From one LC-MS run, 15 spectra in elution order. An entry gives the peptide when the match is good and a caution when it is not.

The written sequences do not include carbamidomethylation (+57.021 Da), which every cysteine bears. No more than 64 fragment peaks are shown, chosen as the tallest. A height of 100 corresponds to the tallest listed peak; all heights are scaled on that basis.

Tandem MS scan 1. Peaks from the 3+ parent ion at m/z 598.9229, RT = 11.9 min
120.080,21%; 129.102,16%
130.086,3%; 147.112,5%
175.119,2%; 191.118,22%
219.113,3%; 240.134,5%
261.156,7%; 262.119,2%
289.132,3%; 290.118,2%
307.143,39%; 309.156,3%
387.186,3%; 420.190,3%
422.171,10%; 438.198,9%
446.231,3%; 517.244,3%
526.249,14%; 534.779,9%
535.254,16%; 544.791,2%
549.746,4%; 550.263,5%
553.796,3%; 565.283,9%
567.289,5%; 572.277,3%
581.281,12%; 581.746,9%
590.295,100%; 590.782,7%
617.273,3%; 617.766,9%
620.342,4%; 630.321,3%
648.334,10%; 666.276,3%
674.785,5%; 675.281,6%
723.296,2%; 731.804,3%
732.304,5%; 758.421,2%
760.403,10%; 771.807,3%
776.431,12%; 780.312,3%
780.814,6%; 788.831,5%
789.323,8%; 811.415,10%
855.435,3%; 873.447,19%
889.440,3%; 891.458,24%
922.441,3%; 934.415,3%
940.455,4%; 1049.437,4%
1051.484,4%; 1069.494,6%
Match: AFNNNGQDADDKEN[Deamidated]NK
Probability: 80%
Next best: AFNNNGQDADDKENN[Deamidated]K, 5%
Fragment matches under the best match:
a2 191.118
immonium F 120.080
y1-H2O 129.102
y11^2 617.766
y2 261.156
y12^2 iso1 675.281
y1 147.112
y12^2 674.785
y14^2 788.831
y9 1049.437
y8 934.415
b2 219.113
y1-NH3 130.086
y13^2 731.804
y12-NH3^2 666.276
y14-NH3^2 780.312
y13-NH3^2 723.296

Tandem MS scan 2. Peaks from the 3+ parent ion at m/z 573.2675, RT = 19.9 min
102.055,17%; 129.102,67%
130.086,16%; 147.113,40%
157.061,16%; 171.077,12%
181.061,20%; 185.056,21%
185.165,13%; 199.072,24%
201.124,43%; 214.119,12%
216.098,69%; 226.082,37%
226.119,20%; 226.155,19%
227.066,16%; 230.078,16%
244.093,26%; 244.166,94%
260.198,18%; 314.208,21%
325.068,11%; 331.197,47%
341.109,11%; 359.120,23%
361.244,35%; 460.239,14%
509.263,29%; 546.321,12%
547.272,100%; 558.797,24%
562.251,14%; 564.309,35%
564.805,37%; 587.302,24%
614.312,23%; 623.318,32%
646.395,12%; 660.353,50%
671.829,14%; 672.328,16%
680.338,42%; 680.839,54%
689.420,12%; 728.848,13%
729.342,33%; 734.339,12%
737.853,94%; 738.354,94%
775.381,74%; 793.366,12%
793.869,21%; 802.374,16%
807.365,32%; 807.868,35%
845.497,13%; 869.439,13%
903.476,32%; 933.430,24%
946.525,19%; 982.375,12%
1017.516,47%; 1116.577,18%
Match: NEN[Deamidated]NEVNKDISESPK
Probability: 95%
Fragment matches:
y5 547.272
y13^2 iso1 738.354
y13^2 737.853
y2 244.166
y7 775.381
a2 216.098
y1-H2O 129.102
y12^2 iso1 680.839
y6 660.353
y9 1017.516
y3 331.197
internal-IS 201.124
y12^2 680.338
y1 147.113
b2-H2O 226.082
y13-NH3^2 729.342
y8 903.476
y11^2 623.318
y9^2 509.263
b2 244.093
y10^2 558.797
y11-H2O^2 614.312
b3 359.120
y14-NH3^2 793.869
y2-H2O 226.155
y10 1116.577
immonium E 102.055
internal-N[Deamidated]N 230.078
y1-NH3 130.086
b2-NH3 227.066
y14^2 802.374
y12-NH3^2 iso1 672.328
y4 460.239
y12-NH3^2 671.829
y13-H2O^2 728.848
internal-VN 214.119
y14-H2O^2 793.366
b3-H2O 341.109

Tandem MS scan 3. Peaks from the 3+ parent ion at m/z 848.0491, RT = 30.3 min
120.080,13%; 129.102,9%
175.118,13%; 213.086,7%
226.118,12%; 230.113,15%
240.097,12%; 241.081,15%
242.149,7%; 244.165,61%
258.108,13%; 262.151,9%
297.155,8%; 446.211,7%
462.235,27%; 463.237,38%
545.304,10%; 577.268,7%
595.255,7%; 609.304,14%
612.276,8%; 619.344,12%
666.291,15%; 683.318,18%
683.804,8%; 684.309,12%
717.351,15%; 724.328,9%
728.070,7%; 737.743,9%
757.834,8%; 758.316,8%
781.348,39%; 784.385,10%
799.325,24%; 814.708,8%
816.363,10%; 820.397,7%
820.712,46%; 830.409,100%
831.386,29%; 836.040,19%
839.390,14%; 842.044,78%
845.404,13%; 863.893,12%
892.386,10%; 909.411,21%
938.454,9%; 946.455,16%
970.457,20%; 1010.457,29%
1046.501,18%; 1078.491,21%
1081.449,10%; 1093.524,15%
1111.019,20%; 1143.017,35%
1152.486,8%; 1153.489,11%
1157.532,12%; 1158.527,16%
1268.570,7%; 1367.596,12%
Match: QEESEGRPGQ[Deamidated]ASQFTQGDTM[Oxidation]VSR
Probability: 55%
Next best: QEESEGRPGQASQ[Deamidated]FTQGDTM[Oxidation]VSR, 20%; QEESEGRPGQASQFTQGDTM[Oxidation]VSR with an M+1 precursor, 15%
Fragment matches under the best match:
precursor-H2O^3 842.044
y7 781.348
y21^2 1143.017
y9 1010.457
b7-NH3 799.325
y20^2 1078.491
y8 909.411
y18^2 970.457
y21-CH4SO^2 1111.019
y10 iso1 1158.527
y9-CH4SO 946.455
y7-CH4SO 717.351
a2 230.113
b2-NH3 241.081
y10-CH4SO 1093.524
y5 609.304
y1 175.118
b2 258.108
immonium F 120.080
y10 1157.532
b13-H2O 1367.596
y16^2 863.893
b2-H2O 240.097
b11-NH3 1153.489
y8-NH3 892.386
y5-CH4SO 545.304
b7 816.363
b10-H2O 1081.449
y6 724.328
y2 262.151
y18-CH4SO^2 938.454
b14-NH3^2 758.316
b11-H2O 1152.486
b14-H2O^2 757.834
y11-NH3 1268.570
y8-H2O^2 446.211

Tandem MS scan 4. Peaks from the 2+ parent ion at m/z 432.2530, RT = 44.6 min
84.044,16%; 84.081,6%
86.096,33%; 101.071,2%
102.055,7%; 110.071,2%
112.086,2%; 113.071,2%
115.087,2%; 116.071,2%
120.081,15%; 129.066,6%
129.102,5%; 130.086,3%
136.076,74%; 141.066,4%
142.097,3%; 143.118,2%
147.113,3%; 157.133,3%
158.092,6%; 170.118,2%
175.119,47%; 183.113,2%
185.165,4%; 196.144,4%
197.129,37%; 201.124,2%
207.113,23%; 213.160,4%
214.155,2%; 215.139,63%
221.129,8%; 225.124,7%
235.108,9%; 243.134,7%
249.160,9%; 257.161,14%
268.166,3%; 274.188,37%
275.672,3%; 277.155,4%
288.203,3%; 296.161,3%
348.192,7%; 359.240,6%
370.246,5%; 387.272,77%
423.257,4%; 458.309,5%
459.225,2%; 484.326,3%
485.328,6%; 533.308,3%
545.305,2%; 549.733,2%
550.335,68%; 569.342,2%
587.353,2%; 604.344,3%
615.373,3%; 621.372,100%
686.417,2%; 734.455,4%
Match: Q[Deamidated]LAYIVR
Probability: 99%
Fragment matches:
y5 621.372
y3 387.272
immonium Y 136.076
y4 550.335
a2 215.139
y1 175.119
y2 274.188
immonium L/I 86.096
internal-AY-CO 207.113
y2-NH3 257.161
internal-YI-CO 249.160
internal-AY 235.108
internal-LAY 348.192
b2 243.134
b2-H2O 225.124
a1 102.055
y1-NH3 158.092
y3-NH3 370.246
internal-IV-CO 185.165
y6 734.455
internal-IV 213.160
internal-YI 277.155
b3-H2O 296.161
y4-NH3 533.308
y5-NH3 604.344
y4^2 275.672
b4-H2O 459.225
immonium R-NH3 112.086

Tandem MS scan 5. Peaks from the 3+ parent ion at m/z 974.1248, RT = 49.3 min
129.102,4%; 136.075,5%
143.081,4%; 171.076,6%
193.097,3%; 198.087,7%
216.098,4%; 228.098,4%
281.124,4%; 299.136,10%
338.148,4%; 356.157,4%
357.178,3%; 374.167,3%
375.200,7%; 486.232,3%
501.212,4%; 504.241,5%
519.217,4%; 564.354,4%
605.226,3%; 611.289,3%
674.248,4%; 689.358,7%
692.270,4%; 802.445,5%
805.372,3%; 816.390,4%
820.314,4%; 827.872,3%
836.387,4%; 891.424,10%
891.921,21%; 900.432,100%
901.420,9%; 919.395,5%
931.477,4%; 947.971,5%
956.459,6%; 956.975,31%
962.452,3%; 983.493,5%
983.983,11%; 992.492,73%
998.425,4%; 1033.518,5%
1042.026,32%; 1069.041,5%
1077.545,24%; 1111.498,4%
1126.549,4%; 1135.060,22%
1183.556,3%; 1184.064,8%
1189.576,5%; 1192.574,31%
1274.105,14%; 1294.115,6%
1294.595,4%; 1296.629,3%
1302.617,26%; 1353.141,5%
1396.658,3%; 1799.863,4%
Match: GASTGYDN[Deamidated]AVALPAGGRGDEEELGKENNK
Probability: 99%
Fragment matches:
y17^2 900.432
y19^2 992.492
y20^2 1042.026
y18^2 956.975
y23^2 1192.574
y25^2 1302.617
y21^2 1077.545
y22^2 1135.060
y17-NH3^2 891.921
y24^2 1274.105
y19-NH3^2 983.983
b4-H2O 299.136
y17-H2O^2 891.424
y23-NH3^2 1184.064
y3 375.200
y6 689.358
b3-H2O 198.087
y4 504.241
immonium Y 136.075
y26^2 1353.141
y19-H2O^2 983.493
y10 1189.576
y21-NH3^2 1069.041
y18-H2O^2 947.971
y20-NH3^2 1033.518
y7 802.445
y22-NH3^2 1126.549
b5-H2O 356.157
y17 1799.863
b6-H2O 519.217
b3 216.098
y1-H2O 129.102
b9-H2O 820.314
y15^2 816.390
internal-N[Deamidated]AVA 357.178
b5 374.167
y27^2 1396.658
y4-H2O 486.232

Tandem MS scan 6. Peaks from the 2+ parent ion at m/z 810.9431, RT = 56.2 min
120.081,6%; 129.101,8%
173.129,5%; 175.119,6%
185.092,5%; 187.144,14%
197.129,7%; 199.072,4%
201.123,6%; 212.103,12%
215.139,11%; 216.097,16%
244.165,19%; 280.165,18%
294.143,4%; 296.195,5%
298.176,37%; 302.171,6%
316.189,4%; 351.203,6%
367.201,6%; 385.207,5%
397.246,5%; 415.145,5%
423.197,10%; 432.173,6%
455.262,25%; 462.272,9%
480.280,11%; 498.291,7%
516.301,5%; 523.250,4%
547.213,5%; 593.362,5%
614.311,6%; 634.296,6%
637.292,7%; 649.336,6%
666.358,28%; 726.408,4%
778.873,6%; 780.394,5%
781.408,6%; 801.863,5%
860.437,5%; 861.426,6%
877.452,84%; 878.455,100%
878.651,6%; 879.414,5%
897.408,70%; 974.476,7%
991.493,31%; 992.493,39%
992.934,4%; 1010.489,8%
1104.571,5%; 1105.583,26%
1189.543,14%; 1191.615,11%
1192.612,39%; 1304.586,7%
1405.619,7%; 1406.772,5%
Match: LTTLSLNPNPNPNPK with an M+1 precursor
Probability: 99%
Fragment matches:
y8 iso1 878.455
y8 877.452
y11 iso1 1192.612
y9 iso1 992.493
b3-H2O 298.176
y9 991.493
y6 666.358
y10 iso1 1105.583
y4 455.262
y2 244.165
a2 187.144
y11 1191.615
b2 215.139
internal-NPNP 423.197
y1-H2O 129.101
b2-H2O 197.129
b5-H2O 498.291
y9-NH3 974.476
internal-PNPNPN 634.296
internal-TLS 302.171
y6-NH3 649.336
y8-NH3 860.437
b5 516.301
y7 780.394
y10 1104.571
b3 316.189
b7-NH3 726.408

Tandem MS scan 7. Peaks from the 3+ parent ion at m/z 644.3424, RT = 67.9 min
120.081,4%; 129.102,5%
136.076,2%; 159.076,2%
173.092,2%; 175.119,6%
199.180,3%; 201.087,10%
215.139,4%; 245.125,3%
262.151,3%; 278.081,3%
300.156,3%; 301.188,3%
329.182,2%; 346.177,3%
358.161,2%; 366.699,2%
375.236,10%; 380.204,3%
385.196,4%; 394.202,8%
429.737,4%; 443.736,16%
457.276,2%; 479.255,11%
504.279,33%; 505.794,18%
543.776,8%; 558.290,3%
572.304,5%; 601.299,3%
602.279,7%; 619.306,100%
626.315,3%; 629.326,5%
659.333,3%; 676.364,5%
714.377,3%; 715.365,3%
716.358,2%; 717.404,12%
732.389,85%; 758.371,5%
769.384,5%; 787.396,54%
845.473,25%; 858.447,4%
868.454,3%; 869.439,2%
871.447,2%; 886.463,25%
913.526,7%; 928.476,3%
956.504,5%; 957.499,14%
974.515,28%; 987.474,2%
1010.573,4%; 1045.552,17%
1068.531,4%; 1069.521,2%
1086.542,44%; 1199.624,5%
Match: ASGLKDSQVAEILN[Deamidated]EISR
Probability: 99%
Fragment matches:
y5 619.306
y6 732.389
b8 787.396
b11 1086.542
y4 504.279
y8 974.515
y7 845.473
b9 886.463
y9 1045.552
b9^2 443.736
b10 957.499
b10^2 479.255
internal-AE 201.087
y3 375.236
b8^2 394.202
b11^2 543.776
y5-NH3 602.279
y1 175.119
b8-H2O 769.384
y8-H2O 956.504
b12 1199.624
b6 572.304
b11-H2O 1068.531
b8-H2O^2 385.196
b7 659.333
y2 262.151
y5-H2O 601.299
b9-H2O 868.454
y6-NH3 715.365
y2-NH3 245.125
a4 301.188
b14^2 714.377
internal-VAE 300.156
b5 457.276
internal-AE-CO 173.092
b9-NH3 869.439
b11-NH3 1069.521
b4 329.182
internal-LN[Deamidated]E 358.161
b2 159.076
y6^2 366.699

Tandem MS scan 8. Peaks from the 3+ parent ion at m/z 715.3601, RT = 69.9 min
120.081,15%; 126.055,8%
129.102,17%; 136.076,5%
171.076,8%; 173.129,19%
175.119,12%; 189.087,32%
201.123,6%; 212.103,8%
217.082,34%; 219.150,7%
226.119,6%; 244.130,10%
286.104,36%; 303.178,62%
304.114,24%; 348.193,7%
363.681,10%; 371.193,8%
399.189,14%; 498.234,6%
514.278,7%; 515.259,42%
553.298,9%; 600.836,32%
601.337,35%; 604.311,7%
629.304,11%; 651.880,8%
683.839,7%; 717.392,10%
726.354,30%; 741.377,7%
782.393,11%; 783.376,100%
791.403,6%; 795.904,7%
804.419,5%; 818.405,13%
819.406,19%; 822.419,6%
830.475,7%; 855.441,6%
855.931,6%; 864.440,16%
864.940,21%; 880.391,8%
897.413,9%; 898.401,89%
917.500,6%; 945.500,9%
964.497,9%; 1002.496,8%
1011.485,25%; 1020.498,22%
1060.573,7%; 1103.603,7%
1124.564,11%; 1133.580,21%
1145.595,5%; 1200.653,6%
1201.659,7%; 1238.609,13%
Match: SESIFVDKNLIDGPNPN[Deamidated]QR
Probability: 95%
Fragment matches:
y7 783.376
y8 898.401
y2 303.178
y4 515.259
b3-H2O 286.104
b2 217.082
a2 189.087
y6 726.354
y9 1011.485
b3 304.114
b9 1020.498
y15^2 iso1 864.940
b10 1133.580
internal-SI-CO 173.129
y15^2 864.440
immonium F 120.081
b4-H2O 399.189
y11 1238.609
y1 175.119
y5 629.304
y14-NH3^2 782.393
y10 1124.564
internal-DK 244.130
y6^2 363.681
y17^2 964.497
b9-H2O 1002.496
internal-PN 212.103
y8-H2O 880.391
internal-SIF 348.193
y13^2 741.377
internal-SI 201.123
y4-NH3 498.234
y15-NH3^2 855.931
y15-H2O^2 855.441

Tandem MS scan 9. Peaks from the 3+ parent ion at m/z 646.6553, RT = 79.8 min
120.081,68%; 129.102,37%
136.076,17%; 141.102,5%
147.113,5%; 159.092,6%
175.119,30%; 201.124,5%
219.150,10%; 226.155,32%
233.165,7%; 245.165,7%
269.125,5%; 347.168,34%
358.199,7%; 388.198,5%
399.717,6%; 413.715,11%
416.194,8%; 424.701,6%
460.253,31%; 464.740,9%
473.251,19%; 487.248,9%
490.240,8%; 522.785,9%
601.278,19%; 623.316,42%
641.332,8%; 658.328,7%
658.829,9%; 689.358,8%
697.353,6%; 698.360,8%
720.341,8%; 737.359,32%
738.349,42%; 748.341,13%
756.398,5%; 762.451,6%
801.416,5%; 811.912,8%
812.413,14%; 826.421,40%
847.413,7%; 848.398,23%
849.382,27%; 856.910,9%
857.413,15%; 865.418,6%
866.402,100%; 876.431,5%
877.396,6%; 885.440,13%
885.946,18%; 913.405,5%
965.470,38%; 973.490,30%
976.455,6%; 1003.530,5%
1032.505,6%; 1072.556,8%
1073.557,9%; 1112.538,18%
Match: PKPGGGFGQFVQN[Deamidated]YIGDR
Probability: 60%
Next best: PKPGGGFGQFVQ[Deamidated]NYIGDR, 35%
Fragment matches under the best match:
y7 866.402
immonium F 120.081
y5 623.316
y6 738.349
b9 826.421
y8 965.470
y3 347.168
b2 226.155
y4 460.253
b10 973.490
y1 175.119
y7-NH3 849.382
y7-H2O 848.398
y9 1112.538
immonium Y 136.076
y16^2 iso1 857.413
b9^2 413.715
b11 iso1 1073.557
b13^2 iso1 658.829
b10^2 487.248
y16^2 856.910
b11 1072.556
internal-PGGGF 416.194
b8 698.360
b13^2 658.328
y7-H2O^2 424.701
internal-PGGG 269.125

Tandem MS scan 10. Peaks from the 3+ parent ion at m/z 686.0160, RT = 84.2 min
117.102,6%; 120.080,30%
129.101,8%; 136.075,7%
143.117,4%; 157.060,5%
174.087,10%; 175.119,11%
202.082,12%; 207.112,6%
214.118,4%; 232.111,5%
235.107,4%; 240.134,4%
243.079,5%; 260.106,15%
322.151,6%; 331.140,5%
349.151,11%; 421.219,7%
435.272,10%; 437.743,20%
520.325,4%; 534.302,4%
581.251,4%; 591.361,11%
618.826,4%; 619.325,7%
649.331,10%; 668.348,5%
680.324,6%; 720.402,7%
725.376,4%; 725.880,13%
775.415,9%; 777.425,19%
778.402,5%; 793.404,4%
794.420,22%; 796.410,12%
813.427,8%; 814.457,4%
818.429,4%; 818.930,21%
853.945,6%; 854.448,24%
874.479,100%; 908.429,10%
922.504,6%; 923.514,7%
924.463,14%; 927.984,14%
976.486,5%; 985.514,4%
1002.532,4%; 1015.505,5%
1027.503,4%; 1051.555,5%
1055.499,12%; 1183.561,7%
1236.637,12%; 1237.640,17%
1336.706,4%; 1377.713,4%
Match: NSFASVNVGQEKPFDFLR with an M+1 precursor
Probability: 99%
Fragment matches:
immonium F 120.080
y15^2 iso1 854.448
y6 794.420
y14^2 iso1 818.930
y10 iso1 1237.640
y12^2 iso1 725.880
b2 202.082
y10 1236.637
y1 175.119
b3 349.151
a2 174.087
y3 435.272
y10^2 iso1 619.325
y7 iso1 923.514
y15^2 853.945
y7 922.504
b3-H2O 331.140
y8 1051.555
y11^2 668.348
y14^2 818.429
y12^2 725.376
y10^2 618.826

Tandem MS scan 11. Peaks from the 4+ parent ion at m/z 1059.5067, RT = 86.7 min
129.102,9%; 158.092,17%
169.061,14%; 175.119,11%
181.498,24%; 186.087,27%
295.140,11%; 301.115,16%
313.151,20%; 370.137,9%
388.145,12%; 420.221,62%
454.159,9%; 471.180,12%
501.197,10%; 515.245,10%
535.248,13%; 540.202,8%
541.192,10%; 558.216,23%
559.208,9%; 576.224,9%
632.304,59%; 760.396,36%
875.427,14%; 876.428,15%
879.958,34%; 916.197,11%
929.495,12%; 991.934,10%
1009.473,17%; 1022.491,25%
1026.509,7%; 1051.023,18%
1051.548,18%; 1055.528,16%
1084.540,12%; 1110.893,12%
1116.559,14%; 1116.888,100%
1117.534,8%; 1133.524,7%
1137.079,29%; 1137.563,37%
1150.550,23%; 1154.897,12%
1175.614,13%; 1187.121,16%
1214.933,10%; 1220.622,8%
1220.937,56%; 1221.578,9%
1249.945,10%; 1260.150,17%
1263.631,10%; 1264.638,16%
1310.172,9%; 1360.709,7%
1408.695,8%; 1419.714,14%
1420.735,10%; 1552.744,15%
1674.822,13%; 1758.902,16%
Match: NADSTSPTNPSSNDQTVFVGDKDVPLEGVIQFDKPN[Deamidated]SSAR
Probability: 90%
Fragment matches:
y4 420.221
y6 632.304
y7 760.396
y16^2 879.958
y21^2 1137.079
b2 186.087
y9 1022.491
b6-H2O 558.216
y10 1150.550
internal-PTN 313.151
y23^2 1260.150
a2 158.092
b3 301.115
y16 1758.902
y11 iso1 1264.638
y8 iso1 876.428
y13 1419.714
y31^3 1116.559
y8 875.427
b2-NH3 169.061
y5 535.248
b4 388.145
y17^2 929.495
b5-H2O 471.180
internal-PTN-H2O 295.140
y1 175.119
y11 1263.631
internal-PSSND 501.197
b6-NH3 559.208
b4-H2O 370.137
b6 576.224
y34^3 1220.622
y10-NH3 1133.524

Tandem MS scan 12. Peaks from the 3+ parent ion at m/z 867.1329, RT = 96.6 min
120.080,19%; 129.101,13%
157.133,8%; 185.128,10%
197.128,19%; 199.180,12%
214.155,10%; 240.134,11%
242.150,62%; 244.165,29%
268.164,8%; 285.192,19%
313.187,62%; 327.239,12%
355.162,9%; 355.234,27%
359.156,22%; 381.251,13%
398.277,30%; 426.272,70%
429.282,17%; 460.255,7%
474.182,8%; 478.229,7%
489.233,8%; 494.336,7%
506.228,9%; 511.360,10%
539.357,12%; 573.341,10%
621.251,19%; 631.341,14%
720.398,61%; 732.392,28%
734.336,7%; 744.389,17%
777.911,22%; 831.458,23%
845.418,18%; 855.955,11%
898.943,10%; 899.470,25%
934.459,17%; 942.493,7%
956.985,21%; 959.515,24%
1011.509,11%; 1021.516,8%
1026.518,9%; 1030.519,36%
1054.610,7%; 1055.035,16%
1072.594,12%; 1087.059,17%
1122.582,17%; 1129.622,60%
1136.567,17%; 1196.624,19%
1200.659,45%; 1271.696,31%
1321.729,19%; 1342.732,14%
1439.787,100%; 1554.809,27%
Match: GALIAIFDSGVDPAAAGLQVTSDGKPK with an M+1 precursor
Probability: 99%
Fragment matches:
y15 1439.787
b5 426.272
b3 242.150
internal-AAGL 313.187
y15^2 720.398
y11 1129.622
y12 1200.659
y21^2 1030.519
y13 1271.696
a5 398.277
y2 244.165
y7 732.392
y16 1554.809
b4 355.234
y19^2 899.470
y9 959.515
y8 831.458
y16^2 777.911
internal-DSGV 359.156
y20^2 956.985
immonium F 120.080
y4 429.282
y23^2 1122.582
y22^2 1087.059
y14 1342.732
y6 631.341
y1-H2O 129.101
y10 1072.594
b6 539.357
a4 327.239
internal-PAA 240.134
y18^2 855.955
internal-AL 185.128
a3 214.155
a6 511.360
internal-DPAA 355.162
internal-AL-CO 157.133
y21-H2O^2 1021.516
y9-NH3 942.493

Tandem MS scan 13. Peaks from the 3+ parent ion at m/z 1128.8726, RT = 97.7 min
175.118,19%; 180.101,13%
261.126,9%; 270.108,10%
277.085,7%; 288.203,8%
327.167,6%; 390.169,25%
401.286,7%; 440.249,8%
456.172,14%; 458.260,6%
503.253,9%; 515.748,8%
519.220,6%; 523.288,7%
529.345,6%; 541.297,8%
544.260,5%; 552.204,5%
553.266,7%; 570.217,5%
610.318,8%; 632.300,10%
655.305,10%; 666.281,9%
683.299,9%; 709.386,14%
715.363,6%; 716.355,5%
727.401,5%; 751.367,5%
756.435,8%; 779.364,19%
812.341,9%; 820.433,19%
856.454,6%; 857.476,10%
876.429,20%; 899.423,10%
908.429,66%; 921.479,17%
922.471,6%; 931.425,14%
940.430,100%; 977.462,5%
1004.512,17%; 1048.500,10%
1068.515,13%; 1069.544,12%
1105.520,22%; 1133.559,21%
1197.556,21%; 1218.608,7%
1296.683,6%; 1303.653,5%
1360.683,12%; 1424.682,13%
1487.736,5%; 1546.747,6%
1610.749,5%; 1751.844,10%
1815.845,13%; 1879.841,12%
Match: LM[Oxidation]EIEFPTAGLTSVPGDGEGGIEM[Dioxidation]TGSMQLIR
Probability: 45%
Next best: LM[Oxidation]EIEFPTAGLTSVPGDGEGGIEMTGSM[Dioxidation]QLIR, 45%
Fragment matches under the best match:
y18^2 940.430
b3 390.169
b10 1105.520
y10 1197.556
b6 779.364
y1 175.118
y18-H2O^2 931.425
internal-PGDGE 456.172
y9 1068.515
y13 1424.682
y18 1879.841
b9 1048.500
internal-PGD 270.108
b5 632.300
b2 261.126
b4 503.253
y2 288.203
internal-PTAGL 440.249
internal-PTAGLT 541.297
b11 1218.608
internal-M[Oxidation]E 277.085
y3 401.286
y4 529.345
b6-CH4SO 715.363
internal-PTAG 327.167
b8 977.462
y15 1610.749
a6 751.367
b14-H2O 1487.736

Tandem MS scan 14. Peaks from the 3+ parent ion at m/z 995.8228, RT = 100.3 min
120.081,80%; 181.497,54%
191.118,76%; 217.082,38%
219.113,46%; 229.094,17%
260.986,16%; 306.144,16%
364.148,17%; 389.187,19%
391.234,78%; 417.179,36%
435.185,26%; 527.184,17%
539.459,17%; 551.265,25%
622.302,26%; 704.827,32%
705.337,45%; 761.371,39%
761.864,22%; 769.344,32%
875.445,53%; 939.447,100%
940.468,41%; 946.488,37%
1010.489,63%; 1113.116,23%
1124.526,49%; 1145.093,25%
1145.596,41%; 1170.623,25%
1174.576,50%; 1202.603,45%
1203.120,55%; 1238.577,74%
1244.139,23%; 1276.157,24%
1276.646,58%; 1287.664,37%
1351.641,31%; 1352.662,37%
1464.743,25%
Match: FASEFN[Deamidated]SSGRPLNILINNAGIM[Oxidation]ACPFK
Probability: 70%
Next best: FASEFNSSGRPLN[Deamidated]ILINNAGIM[Oxidation]ACPFK, 20%
Fragment matches under the best match:
y8 939.447
immonium F 120.081
y3 391.234
a2 191.118
y11 1238.577
y9 1010.489
y8-CH4SO 875.445
y11-CH4SO 1174.576
y10 1124.526
b2 219.113
y22^2 1202.603
y6-CH4SO 705.337
y21^2 iso1 1145.596
b14^2 761.371
internal-SE 217.082
y9-CH4SO 946.488
b4-H2O 417.179
b13^2 704.827
y6 769.344
y12 1351.641
b4 435.185
y5 622.302
y13 1464.743
y4 551.265
y21^2 1145.093
y23^2 1276.157
y23-CH4SO^2 1244.139
internal-AGIM[Oxidation] 389.187
internal-SEF 364.148
internal-NN 229.094
b3 306.144

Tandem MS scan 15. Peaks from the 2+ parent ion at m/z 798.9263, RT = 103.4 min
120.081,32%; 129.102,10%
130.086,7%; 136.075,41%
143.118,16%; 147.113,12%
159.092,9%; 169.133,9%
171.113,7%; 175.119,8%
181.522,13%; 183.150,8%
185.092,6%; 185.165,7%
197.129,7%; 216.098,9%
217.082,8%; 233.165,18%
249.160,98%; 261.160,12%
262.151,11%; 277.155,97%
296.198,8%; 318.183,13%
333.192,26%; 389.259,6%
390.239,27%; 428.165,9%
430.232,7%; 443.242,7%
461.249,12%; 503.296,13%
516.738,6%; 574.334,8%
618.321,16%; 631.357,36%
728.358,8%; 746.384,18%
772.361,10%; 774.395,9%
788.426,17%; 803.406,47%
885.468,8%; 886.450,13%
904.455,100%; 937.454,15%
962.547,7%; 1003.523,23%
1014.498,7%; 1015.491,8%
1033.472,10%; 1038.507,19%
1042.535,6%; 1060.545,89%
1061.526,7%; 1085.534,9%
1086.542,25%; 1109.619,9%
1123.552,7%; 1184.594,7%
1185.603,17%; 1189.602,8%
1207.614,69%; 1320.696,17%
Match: LYLFGVTGN[Deamidated]GLQWK
Probability: 99%
Fragment matches:
y8 904.455
a2 249.160
b2 277.155
y10 1060.545
y11 1207.614
y7 803.406
immonium Y 136.075
y5 631.357
immonium F 120.081
b3 390.239
y2 333.192
y9 1003.523
internal-LF-CO 233.165
y6 746.384
y12 1320.696
internal-GL-CO 143.118
internal-LFG 318.183
y8-H2O 886.450
y1 147.113
y3 461.249
internal-LF 261.160
y1-H2O 129.102
immonium W 159.092
y11-H2O 1189.602
y4 574.334
y3-H2O 443.242
internal-GL 171.113
y1-NH3 130.086
y10-H2O 1042.535

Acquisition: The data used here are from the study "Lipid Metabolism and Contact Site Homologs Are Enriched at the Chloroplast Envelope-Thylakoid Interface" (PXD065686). The material is from Lathyrus oleraceus. The study asks how lipids move from the chloroplast envelope to the thylakoid membrane, testing for direct membrane contacts. Pea chloroplast membranes were split into inner envelope and thylakoid fractions and then separated on continuous sucrose gradients. Serial gradient fractions were profiled by proteomics to find proteins enriched in an intermediate-density membrane population. The digestion used trypsin. Mass spectrometer used: Orbitrap Eclipse.